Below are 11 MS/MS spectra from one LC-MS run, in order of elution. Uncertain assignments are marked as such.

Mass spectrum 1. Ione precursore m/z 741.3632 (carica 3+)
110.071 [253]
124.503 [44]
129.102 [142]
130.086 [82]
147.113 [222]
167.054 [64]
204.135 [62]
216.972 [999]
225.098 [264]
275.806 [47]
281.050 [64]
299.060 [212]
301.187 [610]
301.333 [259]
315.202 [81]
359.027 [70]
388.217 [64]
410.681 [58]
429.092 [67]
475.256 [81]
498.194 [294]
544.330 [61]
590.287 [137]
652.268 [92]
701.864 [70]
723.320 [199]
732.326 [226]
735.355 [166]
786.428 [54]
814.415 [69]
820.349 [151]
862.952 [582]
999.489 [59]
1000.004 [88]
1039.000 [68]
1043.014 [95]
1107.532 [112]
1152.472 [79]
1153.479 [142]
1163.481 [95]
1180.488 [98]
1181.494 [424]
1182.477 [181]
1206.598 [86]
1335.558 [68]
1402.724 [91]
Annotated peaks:
147.113 y_1 +K
315.202 y_3 +PA
1107.532 y_11
1206.598 y_12 +V
1402.724 y_14 +PV
701.864 y_14++
814.415 y_17++ +GPA
862.952 y_18++ +P
999.489 y_21++ +ASD
1043.014 y_22++ +S
225.098 b_2 +HS
498.194 b_5 +ASD
652.268 b_7 +PG
820.349 b_9 +PA
410.681 b_9++
129.102 y_1-H2O
130.086 y_1-NH3
735.355 precursor-H2O+++
110.071 immonium H
Candidate: HSASDPGPAPVVNSSSRSSSPAK - 0.90
Intensity explained: 39%
Bonds covered: 10 of 22

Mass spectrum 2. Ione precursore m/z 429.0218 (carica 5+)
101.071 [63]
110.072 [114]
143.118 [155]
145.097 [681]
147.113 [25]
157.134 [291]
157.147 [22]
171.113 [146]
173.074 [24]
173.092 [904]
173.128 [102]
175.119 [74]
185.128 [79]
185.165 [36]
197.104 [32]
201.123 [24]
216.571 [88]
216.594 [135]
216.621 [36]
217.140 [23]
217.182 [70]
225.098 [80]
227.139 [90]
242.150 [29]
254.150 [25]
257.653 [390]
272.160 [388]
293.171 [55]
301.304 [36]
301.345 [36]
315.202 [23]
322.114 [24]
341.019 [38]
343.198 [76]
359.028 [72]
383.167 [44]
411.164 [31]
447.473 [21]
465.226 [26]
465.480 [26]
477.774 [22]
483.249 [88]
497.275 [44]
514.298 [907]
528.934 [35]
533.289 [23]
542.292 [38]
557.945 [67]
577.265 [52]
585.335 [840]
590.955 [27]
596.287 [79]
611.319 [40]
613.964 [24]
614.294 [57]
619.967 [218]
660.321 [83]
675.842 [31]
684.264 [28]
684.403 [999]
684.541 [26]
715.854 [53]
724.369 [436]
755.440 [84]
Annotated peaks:
147.113 y_1 +K
611.319 y_10++
675.842 y_11++ +E
724.369 y_12++ +P
483.249 y_12+++
528.934 y_13+++ +H
557.945 y_14+++ +S
596.287 y_15+++ +D
619.967 y_16+++ +A
185.128 b_2 +AL
173.092 y_3-NH3++
715.854 y_12-NH3++
157.134 a_2
411.164 internal ADSH
101.071 immonium Q
110.072 immonium H
Candidate: ALVADSHPESERISMRQSK - 0.99
Intensity explained: 29%
Bonds covered: 9 of 18
Likely interfering peptide: TAVAPIER, charge 2, m/z 428.75; its peaks: y_1 175.119, b_3 272.160, b_4 343.198, y_4 514.298, y_5 585.335, y_6 684.403, y_7 755.440

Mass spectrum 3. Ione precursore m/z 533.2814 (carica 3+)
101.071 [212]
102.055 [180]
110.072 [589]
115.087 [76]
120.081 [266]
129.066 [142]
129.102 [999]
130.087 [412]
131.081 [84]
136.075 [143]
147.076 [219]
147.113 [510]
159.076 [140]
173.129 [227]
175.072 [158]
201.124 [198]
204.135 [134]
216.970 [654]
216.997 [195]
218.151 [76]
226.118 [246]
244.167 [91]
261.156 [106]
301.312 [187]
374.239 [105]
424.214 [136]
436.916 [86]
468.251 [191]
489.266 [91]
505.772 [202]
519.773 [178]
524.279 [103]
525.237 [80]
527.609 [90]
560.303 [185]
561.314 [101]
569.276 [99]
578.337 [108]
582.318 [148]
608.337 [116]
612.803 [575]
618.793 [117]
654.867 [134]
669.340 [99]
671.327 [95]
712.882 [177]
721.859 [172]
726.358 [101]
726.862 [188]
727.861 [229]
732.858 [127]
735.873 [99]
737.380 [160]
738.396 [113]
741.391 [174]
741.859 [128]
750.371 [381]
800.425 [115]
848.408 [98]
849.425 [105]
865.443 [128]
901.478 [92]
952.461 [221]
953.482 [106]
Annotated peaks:
147.113 y_1 +K
261.156 y_2 +N
131.081 y_2++
374.239 y_3 +L
489.266 y_4 +D
560.303 y_5 +A
654.867 y_11++
436.916 y_11+++
175.072 b_2 +SS
800.425 b_7
901.478 b_8 +T
519.773 b_9++ +H
612.803 b_11++ +AD
669.340 b_12++ +L
726.358 b_13++ +N
129.102 y_1-H2O
130.087 y_1-NH3
147.076 a_2
527.609 precursor-NH3+++
101.071 immonium Q
110.072 immonium H
Candidate: SSDLRLQTHADLNK - 0.99
Intensity explained: 42%
Bonds covered: 9 of 13

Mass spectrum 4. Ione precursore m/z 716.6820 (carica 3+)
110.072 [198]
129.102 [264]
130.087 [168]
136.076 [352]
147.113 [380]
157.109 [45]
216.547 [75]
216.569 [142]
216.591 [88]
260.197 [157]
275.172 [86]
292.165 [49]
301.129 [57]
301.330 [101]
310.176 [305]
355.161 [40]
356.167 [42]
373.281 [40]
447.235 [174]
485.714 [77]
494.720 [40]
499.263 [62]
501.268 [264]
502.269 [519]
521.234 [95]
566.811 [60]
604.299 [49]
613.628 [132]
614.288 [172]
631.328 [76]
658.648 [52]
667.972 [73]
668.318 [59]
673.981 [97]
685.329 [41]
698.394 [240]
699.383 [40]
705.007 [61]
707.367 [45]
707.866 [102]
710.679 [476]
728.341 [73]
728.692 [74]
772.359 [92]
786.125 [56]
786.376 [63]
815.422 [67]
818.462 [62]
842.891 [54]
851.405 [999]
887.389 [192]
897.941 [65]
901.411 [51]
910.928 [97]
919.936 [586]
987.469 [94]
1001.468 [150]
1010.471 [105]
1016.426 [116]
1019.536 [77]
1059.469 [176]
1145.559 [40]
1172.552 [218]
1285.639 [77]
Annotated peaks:
147.113 y_1 +K
310.176 y_2 +Y
447.235 y_3 +H
1019.536 y_8
566.811 y_9++ +L
631.328 y_10++ +E
499.263 b_4
772.359 b_7 +SGE
887.389 b_8 +D
1016.426 b_9 +E
851.405 b_15++
919.936 b_16++ +H
1001.468 b_17++ +Y
129.102 y_1-H2O
130.087 y_1-NH3
292.165 y_2-H2O
501.268 y_8-H2O++
987.469 y_17-H2O++
728.341 b_13-H2O++
842.891 b_15-NH3++
910.928 b_16-H2O++
710.679 precursor-H2O+++
301.129 internal HY
110.072 immonium H
136.076 immonium Y
Candidate: RNVESGEDELTSRLDHYK - 0.90
Intensity explained: 59%
Bonds covered: 8 of 17
Likely interfering peptide: RDVAGDASESALLK, charge 2, m/z 716.38; its peaks: y_2 260.197, y_3 373.281, b_6 614.288, b_7 685.329, y_8 818.462, b_11 1059.469, b_12 1172.552, b_13 1285.639

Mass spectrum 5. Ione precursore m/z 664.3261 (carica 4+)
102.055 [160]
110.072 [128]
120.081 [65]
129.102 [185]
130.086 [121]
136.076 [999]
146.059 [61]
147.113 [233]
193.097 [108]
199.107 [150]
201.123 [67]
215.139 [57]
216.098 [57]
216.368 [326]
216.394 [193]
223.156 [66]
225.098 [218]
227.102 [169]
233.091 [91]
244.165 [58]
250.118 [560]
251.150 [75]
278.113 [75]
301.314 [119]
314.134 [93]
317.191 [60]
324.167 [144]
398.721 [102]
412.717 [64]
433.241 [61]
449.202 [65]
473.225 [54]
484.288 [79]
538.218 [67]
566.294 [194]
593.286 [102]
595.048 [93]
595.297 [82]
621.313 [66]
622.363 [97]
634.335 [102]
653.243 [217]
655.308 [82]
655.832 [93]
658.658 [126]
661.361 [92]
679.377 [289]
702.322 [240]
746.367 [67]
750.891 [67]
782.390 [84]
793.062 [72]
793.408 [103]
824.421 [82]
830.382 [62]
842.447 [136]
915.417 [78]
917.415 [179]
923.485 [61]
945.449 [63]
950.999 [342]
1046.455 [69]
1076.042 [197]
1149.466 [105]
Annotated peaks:
147.113 y_1 +K
622.363 y_5
950.999 y_16++
634.335 y_16+++
1076.042 y_18++ +SY
793.062 y_20+++ +PE
595.048 y_20++++
278.113 b_2 +NY
129.102 y_1-H2O
130.086 y_1-NH3
250.118 a_2
314.134 internal PES
102.055 immonium E
110.072 immonium H
136.076 immonium Y
595.297 y_20++++ iso1
Candidate: NYPESYPQLPRDETVENPHLQK - 0.60

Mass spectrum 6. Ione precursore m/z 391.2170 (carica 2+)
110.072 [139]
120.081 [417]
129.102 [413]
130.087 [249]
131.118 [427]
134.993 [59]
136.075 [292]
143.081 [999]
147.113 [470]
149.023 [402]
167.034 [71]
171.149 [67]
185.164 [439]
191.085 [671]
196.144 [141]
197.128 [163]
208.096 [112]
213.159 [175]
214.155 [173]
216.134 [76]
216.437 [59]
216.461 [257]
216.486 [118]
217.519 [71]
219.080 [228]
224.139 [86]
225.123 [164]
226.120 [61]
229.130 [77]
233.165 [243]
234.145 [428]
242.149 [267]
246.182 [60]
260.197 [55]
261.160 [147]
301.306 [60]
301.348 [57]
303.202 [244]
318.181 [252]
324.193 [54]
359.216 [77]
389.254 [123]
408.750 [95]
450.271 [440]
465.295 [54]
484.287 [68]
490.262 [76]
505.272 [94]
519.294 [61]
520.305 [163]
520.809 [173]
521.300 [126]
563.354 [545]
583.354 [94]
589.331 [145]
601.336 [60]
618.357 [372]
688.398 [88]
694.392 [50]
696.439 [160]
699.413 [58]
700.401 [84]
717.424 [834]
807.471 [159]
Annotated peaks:
147.113 y_1 +K
246.182 y_2 +V
303.202 y_3 +G
450.271 y_4 +F
563.354 y_5 +I
694.392 y_6 +M
219.080 b_2 +SM
129.102 y_1-H2O
130.087 y_1-NH3
191.085 a_2
318.181 internal IFG
120.081 immonium F
Candidate: SMIFGVK - 0.99
Intensity explained: 31%
Bonds covered: 6 of 6

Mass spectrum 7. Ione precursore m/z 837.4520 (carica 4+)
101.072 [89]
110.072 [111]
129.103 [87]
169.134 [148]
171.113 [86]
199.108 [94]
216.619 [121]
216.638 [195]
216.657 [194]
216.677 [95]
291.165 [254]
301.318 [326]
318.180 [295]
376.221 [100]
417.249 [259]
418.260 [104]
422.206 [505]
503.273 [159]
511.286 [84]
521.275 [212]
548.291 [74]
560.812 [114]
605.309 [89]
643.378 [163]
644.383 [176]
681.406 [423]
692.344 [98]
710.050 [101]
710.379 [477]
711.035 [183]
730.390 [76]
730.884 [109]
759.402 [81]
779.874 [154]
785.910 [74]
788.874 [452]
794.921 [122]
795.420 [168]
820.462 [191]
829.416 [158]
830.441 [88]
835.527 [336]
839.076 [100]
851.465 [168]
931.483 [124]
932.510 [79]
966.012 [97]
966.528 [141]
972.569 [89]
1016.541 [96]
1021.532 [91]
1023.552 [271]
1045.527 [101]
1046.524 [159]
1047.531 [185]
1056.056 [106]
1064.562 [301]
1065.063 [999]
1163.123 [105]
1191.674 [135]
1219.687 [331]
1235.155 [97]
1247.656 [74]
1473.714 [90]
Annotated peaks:
835.527 y_8
418.260 y_8++
972.569 y_9 +H
730.390 y_14++
1064.562 y_20++
710.050 y_20+++
681.406 b_6
966.528 b_9 +PTS
1023.552 b_10 +G
560.812 b_11++ +P
1219.687 b_12 +V
129.103 y_1-H2O
785.910 y_15-NH3++
1056.056 y_20-NH3++
503.273 b_10-H2O++
1247.656 b_24-H2O++
101.072 immonium Q
110.072 immonium H
Candidate: VRVPTQPTSGPVPTTQIQEASAEHPPAVAPRK - 0.90
Intensity explained: 26%
Bonds covered: 8 of 31

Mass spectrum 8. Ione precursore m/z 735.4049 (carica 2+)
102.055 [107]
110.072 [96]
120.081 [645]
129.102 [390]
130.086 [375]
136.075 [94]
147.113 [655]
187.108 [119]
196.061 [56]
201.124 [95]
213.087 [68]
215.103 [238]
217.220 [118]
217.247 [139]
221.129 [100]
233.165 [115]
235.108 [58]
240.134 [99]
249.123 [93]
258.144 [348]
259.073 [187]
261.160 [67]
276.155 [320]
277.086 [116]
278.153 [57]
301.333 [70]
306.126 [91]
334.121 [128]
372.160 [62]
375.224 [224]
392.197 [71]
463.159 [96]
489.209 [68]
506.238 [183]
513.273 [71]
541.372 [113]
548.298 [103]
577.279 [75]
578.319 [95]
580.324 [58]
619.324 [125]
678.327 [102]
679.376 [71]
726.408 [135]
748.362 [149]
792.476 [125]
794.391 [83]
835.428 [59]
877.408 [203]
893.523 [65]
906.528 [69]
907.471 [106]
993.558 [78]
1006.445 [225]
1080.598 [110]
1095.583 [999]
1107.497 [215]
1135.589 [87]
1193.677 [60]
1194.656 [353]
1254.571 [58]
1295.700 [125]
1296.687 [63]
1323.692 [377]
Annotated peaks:
147.113 y_1 +K
276.155 y_2 +E
375.224 y_3 +V
577.279 y_5 +SD
678.327 y_6 +T
261.160 b_2 +LF
580.324 b_4 +YR
792.476 b_6 +VL
893.523 b_7 +T
1095.583 b_9 +SD
548.298 b_9++
1194.656 b_10 +V
1323.692 b_11 +E
129.102 y_1-H2O
130.086 y_1-NH3
258.144 y_2-H2O
233.165 a_2
1295.700 a_11
102.055 immonium E
120.081 immonium F
136.075 immonium Y
Candidate: LFYRVLTSDVEK - 0.99
Intensity explained: 56%
Bonds covered: 7 of 11
Likely interfering peptide: VDFTEEEINNMK, charge 2, m/z 734.83; its peaks: b_2 215.103, y_2 278.153, y_3 392.197, y_4 506.238, y_5 619.324, y_6 748.362, y_7 877.408, y_8 1006.445, y_9 1107.497, y_10 1254.571

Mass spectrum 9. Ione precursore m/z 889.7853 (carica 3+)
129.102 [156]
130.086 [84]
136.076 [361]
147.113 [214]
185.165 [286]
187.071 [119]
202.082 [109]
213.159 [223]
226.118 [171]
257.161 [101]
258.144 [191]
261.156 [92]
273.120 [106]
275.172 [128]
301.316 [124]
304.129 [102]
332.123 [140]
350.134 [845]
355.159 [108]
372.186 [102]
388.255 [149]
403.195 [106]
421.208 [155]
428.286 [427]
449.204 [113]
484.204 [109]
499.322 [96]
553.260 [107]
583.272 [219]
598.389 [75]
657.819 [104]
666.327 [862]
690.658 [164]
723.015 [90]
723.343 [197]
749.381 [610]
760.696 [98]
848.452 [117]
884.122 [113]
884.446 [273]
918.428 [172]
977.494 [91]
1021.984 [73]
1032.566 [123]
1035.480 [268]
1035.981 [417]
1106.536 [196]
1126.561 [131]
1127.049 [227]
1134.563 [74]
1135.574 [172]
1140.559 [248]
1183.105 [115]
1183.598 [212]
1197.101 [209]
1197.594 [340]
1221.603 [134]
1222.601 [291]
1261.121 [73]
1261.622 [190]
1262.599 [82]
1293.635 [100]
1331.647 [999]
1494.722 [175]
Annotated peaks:
147.113 y_1 +K
275.172 y_2 +Q
388.255 y_3 +L
598.389 y_5 +PI
918.428 b_15++
1035.480 b_17++ +YA
1140.559 b_19++ +PI
1197.101 b_20++ +L
1261.121 b_21++ +Q
129.102 y_1-H2O
130.086 y_1-NH3
257.161 y_2-H2O
258.144 y_2-NH3
884.122 precursor-NH3+++
136.076 immonium Y
1035.981 b_17++ iso1
1197.594 b_20++ iso1
1261.622 b_21++ iso1
Candidate: RYEFQGNHFQVTRGDYAPILQK - 0.30 or RYEFQGNHFQVTRGDYAPIIQK - 0.30
These differ only by I and L, which have the same mass.
Likely interfering peptide: EGYVPQEEVPVYENK, charge 2, m/z 890.42; its peaks: b_2 187.071, y_2 261.156, b_3 350.134, b_4 449.204, y_4 553.260, y_6 749.381, y_7 848.452, y_8 977.494, y_9 1106.536, y_11 1331.647

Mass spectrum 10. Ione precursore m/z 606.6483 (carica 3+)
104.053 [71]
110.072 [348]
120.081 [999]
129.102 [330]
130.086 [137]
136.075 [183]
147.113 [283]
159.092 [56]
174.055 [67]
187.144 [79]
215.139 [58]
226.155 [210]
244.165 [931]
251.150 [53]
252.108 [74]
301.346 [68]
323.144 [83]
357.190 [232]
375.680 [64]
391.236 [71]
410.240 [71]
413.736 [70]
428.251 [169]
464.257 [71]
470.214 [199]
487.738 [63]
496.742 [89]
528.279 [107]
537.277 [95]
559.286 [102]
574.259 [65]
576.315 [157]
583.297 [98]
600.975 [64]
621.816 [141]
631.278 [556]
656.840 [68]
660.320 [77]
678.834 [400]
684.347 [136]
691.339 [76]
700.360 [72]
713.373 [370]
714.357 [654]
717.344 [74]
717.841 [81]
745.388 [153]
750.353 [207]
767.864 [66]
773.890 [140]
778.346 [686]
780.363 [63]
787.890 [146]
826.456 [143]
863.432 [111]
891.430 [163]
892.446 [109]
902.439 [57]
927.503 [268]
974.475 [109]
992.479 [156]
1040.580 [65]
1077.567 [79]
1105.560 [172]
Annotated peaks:
147.113 y_1 +K
244.165 y_2 +P
391.236 y_3 +F
576.315 y_5 +NA
713.373 y_6 +H
357.190 y_6++
826.456 y_7 +L
413.736 y_7++
927.503 y_8 +T
464.257 y_8++
1040.580 y_9 +L
745.388 y_14++
574.259 b_6
631.278 b_7 +G
778.346 b_8 +F
891.430 b_9 +L
992.479 b_10 +T
496.742 b_10++
1105.560 b_11 +L
621.816 b_12++ +H
678.834 b_13++ +N
714.357 b_14++ +A
787.890 b_15++ +F
129.102 y_1-H2O
130.086 y_1-NH3
226.155 y_2-H2O
559.286 y_5-NH3
974.475 b_10-H2O
487.738 b_10-H2O++
750.353 a_8
863.432 a_9
1077.567 a_11
600.975 precursor-NH3+++
187.144 internal LT-CO
215.139 internal LT
251.150 internal LH
252.108 internal HN
323.144 internal HNA
470.214 internal HNAF
110.072 immonium H
120.081 immonium F
Candidate: DRGSSAGFLTLHNAFPK - 0.99
Intensity explained: 82%
Bonds covered: 12 of 16

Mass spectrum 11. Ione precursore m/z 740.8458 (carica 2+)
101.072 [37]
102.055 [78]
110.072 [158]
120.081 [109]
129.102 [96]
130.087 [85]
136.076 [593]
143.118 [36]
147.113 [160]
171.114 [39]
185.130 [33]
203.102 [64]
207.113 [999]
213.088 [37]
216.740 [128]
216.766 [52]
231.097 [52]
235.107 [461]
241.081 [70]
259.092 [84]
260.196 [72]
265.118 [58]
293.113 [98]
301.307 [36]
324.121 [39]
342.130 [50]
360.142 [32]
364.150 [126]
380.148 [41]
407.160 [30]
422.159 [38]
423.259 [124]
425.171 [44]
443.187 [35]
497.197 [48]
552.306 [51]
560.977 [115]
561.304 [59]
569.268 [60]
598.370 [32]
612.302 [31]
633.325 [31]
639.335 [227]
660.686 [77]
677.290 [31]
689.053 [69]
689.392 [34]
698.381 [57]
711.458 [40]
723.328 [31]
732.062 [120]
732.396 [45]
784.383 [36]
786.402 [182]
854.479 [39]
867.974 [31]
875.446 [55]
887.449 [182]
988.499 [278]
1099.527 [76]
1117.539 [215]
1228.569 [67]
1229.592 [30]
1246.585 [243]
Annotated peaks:
147.113 y_1 +K
260.196 y_2 +L
423.259 y_3 +Y
552.306 y_4 +E
639.335 y_5 +S
786.402 y_6 +F
887.449 y_7 +T
988.499 y_8 +T
1117.539 y_9 +E
1246.585 y_10 +E
235.107 b_2 +AY
364.150 b_3 +E
129.102 y_1-H2O
130.087 y_1-NH3
1099.527 y_9-H2O
1228.569 y_10-H2O
207.113 a_2
203.102 internal TT
213.088 internal ET-H2O
231.097 internal ET
241.081 internal EE-H2O
259.092 internal EE
265.118 internal YE-CO
293.113 internal YE
342.130 internal EET-H2O
360.142 internal EET
380.148 internal SEY
102.055 immonium E
120.081 immonium F
136.076 immonium Y
Candidate: AYEETTFSEYLK - 0.99
Intensity explained: 74%
Bonds covered: 10 of 11

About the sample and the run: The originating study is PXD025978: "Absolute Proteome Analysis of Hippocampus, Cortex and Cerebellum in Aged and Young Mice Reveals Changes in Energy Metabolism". This sample is of Mus musculus origin. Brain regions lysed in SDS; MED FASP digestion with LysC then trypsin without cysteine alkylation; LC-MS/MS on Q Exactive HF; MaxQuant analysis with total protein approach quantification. Experimental condition: strain: C57BL/10J; extract: SDS lysate, MED FASP LysC and trypsin digest. Proteins were digested with trypsin. Instrument: Q Exactive HF; fragmentation: HCD.